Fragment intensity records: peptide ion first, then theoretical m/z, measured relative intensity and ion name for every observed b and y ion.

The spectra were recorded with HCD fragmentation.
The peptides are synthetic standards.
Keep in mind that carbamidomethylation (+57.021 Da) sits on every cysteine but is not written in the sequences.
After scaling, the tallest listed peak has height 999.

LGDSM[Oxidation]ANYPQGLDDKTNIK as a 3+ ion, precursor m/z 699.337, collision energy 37
147.113;490 <y1>
171.113;534 <b2>
260.197;204 <y2>
286.140;276 <b3>
359.708;98 <y6(2+)>
373.172;168 <b4>
374.240;167 <y3>
417.222;99 <y7(2+)>
473.764;62 <y8(2+)>
475.287;379 <y4>
502.275;124 <y9(2+)>
520.207;128 <b5>
566.304;131 <y10(2+)>
591.244;143 <b6>
603.382;434 <y5>
614.830;999 <y11(2+)>
696.362;233 <y12(2+)>
705.287;192 <b7>
718.409;412 <y6>
753.383;62 <y13(2+)>
833.436;653 <y7>
868.351;233 <b8>
946.520;106 <y8>
1003.542;806 <y9>
1131.600;82 <y10>
1228.653;994 <y11>
1391.717;87 <y12>

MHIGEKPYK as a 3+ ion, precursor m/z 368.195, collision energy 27
147.113;262 <y1>
204.118;379 <y3(2+)>
220.110;2 <b4(2+)>
268.166;41 <y4(2+)>
269.107;999 <b2>
284.631;5 <b5(2+)>
310.176;311 <y2>
332.687;11 <y5(2+)>
348.679;9 <b6(2+)>
361.198;200 <y6(2+)>
382.191;232 <b3>
397.205;26 <b7(2+)>
407.229;795 <y3>
417.740;272 <y7(2+)>
439.212;102 <b4>
478.737;28 <b8(2+)>
486.269;545 <y8(2+)>
535.324;81 <y4>
568.255;104 <b5>
664.366;20 <y5>
696.350;19 <b6>
721.388;318 <y6>
834.472;63 <y7>

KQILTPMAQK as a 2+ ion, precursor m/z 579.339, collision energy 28
147.113;237 <y1>
257.161;199 <b2>
275.171;110 <y2>
341.218;19 <b6(2+)>
346.208;141 <y3>
370.245;236 <b3>
442.257;24 <b8(2+)>
477.249;32 <y4>
483.329;126 <b4>
506.286;150 <b9(2+)>
515.292;79 <y9(2+)>
574.302;797 <y5>
584.377;185 <b5>
675.349;493 <y6>
788.433;601 <y7>
812.470;121 <b7>
883.507;228 <b8>
901.518;999 <y8>
1011.566;169 <b9>
1029.576;536 <y9>

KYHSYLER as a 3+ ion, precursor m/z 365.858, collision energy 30
175.119;999 <y1>
215.116;43 <b3(2+)>
304.162;282 <y2>
402.704;123 <y6(2+)>
417.246;620 <y3>
484.235;75 <y7(2+)>
580.309;248 <y4>
667.341;416 <y5>

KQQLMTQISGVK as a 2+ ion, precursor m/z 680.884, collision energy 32
147.113;514 <y1>
246.181;120 <y2>
257.161;310 <b2>
303.203;265 <y3>
365.699;26 <b6(2+)>
385.219;191 <b3>
390.235;580 <y4>
429.729;48 <b7(2+)>
498.303;137 <b4>
503.319;282 <y5>
607.832;426 <b11(2+)>
616.837;48 <y11(2+)>
629.344;132 <b5>
631.377;172 <y6>
730.392;58 <b6>
732.425;653 <y7>
858.450;190 <b7>
863.466;758 <y8>
971.534;96 <b8>
976.550;766 <y9>
1058.566;57 <b9>
1104.608;999 <y10>
1115.588;163 <b10>
1214.656;174 <b11>
1232.667;401 <y11>

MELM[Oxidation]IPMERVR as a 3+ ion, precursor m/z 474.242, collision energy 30
175.119;158 <y1>
261.090;303 <b2>
374.174;48 <b3>
394.216;412 <y6(2+)>
430.288;65 <y3>
450.758;295 <y7(2+)>
524.276;355 <y8(2+)>
580.818;999 <y9(2+)>
645.339;773 <y10(2+)>
787.424;170 <y6>
900.508;15 <y7>

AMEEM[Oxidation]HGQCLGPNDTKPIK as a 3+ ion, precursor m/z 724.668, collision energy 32
147.113;238 <y1>
203.085;537 <b2>
332.127;83 <b3>
357.250;735 <y3>
456.761;721 <y8(2+)>
465.676;128 <b8(2+)>
485.272;457 <y9(2+)>
485.345;95 <y4>
541.814;82 <y10(2+)>
545.691;141 <b9(2+)>
586.392;323 <y5>
701.419;135 <y6>
782.899;167 <y14(2+)>
815.462;184 <y7>
856.416;75 <y15(2+)>
912.515;622 <y8>
920.938;100 <y16(2+)>
930.344;199 <b8>
969.536;999 <y9>
985.459;442 <y17(2+)>
1082.620;170 <y10>
1090.375;230 <b9>
1203.459;116 <b10>
1260.481;165 <b11>

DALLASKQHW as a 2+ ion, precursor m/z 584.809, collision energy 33
187.071;547 <b2>
205.097;106 <y1>
300.155;999 <b3>
342.156;426 <y2>
378.693;87 <y6(2+)>
413.239;161 <b4>
435.235;304 <y7(2+)>
470.215;84 <y3>
482.764;77 <b9(2+)>
484.277;51 <b5>
491.777;295 <y8(2+)>
527.296;54 <y9(2+)>
571.309;28 <b6>
598.310;78 <y4>
685.342;311 <y5>
699.404;15 <b7>
756.379;666 <y6>
827.462;67 <b8>
869.463;346 <y7>
964.521;40 <b9>
982.547;59 <y8>